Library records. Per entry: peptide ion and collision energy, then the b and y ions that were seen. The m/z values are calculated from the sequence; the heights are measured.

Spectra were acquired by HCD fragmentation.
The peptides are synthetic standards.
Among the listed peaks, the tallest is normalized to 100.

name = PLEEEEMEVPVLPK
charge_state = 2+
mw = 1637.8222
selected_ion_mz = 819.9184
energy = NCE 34
#Product m/z,rel. int.,Ion
147.1128,43,y1
211.1441,37,b2
244.1656,100,y2
340.1867,24,b3
357.2496,12,y3
469.2293,19,b4
553.3708,44,y5
598.2719,17,b5
652.4392,13,y6
727.3145,16,b6
858.3550,11,b7
912.5223,8,y8
987.3976,25,b8
1086.4659,21,b9
1170.6075,9,y10
1299.6500,14,y11
1428.6926,14,y12
END

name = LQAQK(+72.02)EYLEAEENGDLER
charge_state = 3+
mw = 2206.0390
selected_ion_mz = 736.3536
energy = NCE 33
#Product m/z,rel. int.,Ion
175.1190,98,y1
242.1499,35,b2
304.1616,15,y2
313.1870,16,b3
321.1845,13,b5²⁺
385.7058,15,b6²⁺
417.2456,54,y3
441.2456,22,b4
532.2725,15,y4
589.2940,96,y5
641.3617,15,b5
703.3369,78,y6
719.3282,17,y12²⁺
770.4043,92,b6
832.3795,94,y7
933.4677,58,b7
952.4496,100,b16²⁺
961.4221,75,y8
1016.9709,12,b17²⁺
1032.4592,84,y9
1161.5018,72,y10
1274.5859,18,y11
END

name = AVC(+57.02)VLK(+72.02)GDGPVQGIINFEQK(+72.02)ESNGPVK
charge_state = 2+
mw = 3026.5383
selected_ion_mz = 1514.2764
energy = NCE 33
#Product m/z,rel. int.,Ion
147.1128,12,y1
171.1128,16,b2
343.2340,24,y3
400.2554,57,y4
430.2119,38,b4
514.2984,24,y5
601.3304,77,y6
730.3730,63,y7
800.4335,42,b7
930.4785,51,y16²⁺
930.4891,51,y8
972.4819,11,b9
1058.5476,44,y9
1187.5902,60,y10
1334.6587,43,y11
1448.7015,100,y12
1561.7856,55,y13
1731.8912,43,y15
1859.9497,12,y16
END

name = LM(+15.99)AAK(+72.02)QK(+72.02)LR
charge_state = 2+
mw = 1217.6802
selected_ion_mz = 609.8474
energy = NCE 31
#Product m/z,rel. int.,Ion
175.1190,27,y1
261.1267,36,b2
288.2030,13,y2
332.1638,24,b3
366.1915,1,b6²⁺
403.2010,8,b4
408.7505,3,y5²⁺
479.7876,7,y7²⁺
488.3191,13,y3
553.3054,11,y8²⁺
603.3171,2,b5
616.3777,26,y4
731.3756,5,b6
816.4938,28,y5
887.5309,23,y6
931.4917,1,b7
958.5680,100,y7
1044.5758,1,b8
1105.6034,10,y8
END

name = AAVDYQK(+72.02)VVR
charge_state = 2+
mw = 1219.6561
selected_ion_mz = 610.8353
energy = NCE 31
#Product m/z,rel. int.,Ion
143.0815,48,b2
175.1190,26,y1
242.1499,13,b3
274.1874,17,y2
351.2189,2,y5²⁺
357.1768,11,b4
373.2558,16,y3
432.7505,13,y6²⁺
490.2640,2,y7²⁺
520.2402,3,b5
539.7982,5,y8²⁺
573.3719,29,y4
575.3168,1,y9²⁺
648.2988,1,b6
701.4304,35,y5
848.4149,2,b7
864.4938,45,y6
947.4833,3,b8
979.5207,100,y7
1046.5516,1,b9
1078.5891,23,y8
1149.6262,1,y9
END

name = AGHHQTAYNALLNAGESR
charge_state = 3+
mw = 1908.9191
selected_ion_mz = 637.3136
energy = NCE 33
#Product m/z,rel. int.,Ion
129.0659,6,b2
175.1190,21,y1
262.1510,20,y2
266.1248,10,b3
352.1672,10,b7²⁺
433.6988,20,b8²⁺
448.2150,28,y4
490.7203,74,b9²⁺
519.2521,26,y5
526.2388,72,b10²⁺
633.2951,100,y6
696.3444,9,b13²⁺
703.3270,26,b7
746.3792,96,y7
859.4632,36,y8
866.3904,15,b8
980.4333,12,b9
1044.5432,9,y10
1051.4705,25,b10
1164.5544,11,b11
END